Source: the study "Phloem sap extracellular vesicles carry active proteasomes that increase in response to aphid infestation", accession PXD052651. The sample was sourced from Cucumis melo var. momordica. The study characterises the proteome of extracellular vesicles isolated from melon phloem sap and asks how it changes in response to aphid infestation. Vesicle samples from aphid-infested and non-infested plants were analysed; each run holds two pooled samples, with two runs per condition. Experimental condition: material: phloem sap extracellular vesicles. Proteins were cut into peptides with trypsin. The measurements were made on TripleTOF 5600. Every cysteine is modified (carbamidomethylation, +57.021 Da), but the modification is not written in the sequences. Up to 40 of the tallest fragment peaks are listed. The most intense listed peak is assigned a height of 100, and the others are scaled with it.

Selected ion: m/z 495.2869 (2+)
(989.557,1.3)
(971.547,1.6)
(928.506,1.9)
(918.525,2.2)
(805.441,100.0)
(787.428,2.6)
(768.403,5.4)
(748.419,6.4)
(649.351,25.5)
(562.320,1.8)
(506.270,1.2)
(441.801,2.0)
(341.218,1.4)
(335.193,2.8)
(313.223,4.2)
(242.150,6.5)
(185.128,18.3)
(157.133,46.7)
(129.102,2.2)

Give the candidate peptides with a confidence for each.
AIGVSNLSTK
Probability correct: 0.99
Alternatives: n/a

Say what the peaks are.
- y3, 335.193
- y5, 562.320
- y6, 649.351
- y7, 748.419
- y8, 805.441
- y9, 918.525
- b2, 185.128
- b3, 242.150
- b4, 341.218
- y1-H2O, 129.102
- y8-H2O, 787.428
- a2, 157.133
- a4, 313.223
- p, 989.557

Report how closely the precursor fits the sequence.
Referenced to the computed m/z of 495.2849, the error is +4.0 ppm.

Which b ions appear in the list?
b2, b3 and b4.